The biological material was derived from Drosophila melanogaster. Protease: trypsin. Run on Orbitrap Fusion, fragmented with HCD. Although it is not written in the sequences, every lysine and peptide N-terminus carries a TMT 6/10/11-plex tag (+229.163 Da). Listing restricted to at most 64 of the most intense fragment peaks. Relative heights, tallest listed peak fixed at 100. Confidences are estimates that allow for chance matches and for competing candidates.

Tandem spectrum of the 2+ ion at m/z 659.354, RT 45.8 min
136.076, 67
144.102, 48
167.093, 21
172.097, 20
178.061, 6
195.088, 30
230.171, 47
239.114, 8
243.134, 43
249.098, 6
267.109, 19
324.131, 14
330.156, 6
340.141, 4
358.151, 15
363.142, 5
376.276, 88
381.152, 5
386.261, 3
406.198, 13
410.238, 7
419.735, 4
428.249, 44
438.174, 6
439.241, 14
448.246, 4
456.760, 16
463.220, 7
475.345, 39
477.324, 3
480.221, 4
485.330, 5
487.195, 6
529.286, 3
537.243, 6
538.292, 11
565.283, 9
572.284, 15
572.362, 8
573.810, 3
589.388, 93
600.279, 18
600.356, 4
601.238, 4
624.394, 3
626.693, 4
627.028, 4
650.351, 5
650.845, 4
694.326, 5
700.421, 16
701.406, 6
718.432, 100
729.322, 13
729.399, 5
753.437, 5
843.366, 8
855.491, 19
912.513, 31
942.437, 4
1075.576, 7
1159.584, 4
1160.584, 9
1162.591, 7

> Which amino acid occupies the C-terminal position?
K = lysine.

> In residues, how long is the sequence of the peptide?
Residue count: 7.

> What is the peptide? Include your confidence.
- GYDEFTK (fairly high)

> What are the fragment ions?
y1 376.276, y2 477.324, y3 624.394, y4 753.437, b3 565.283, b4 694.326, b6 942.437, p-H2O 2+ 650.351, p-NH3 2+ 650.845, imm. Y 136.076, tag ion 230.171

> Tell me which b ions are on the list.
b3, b4 and b6.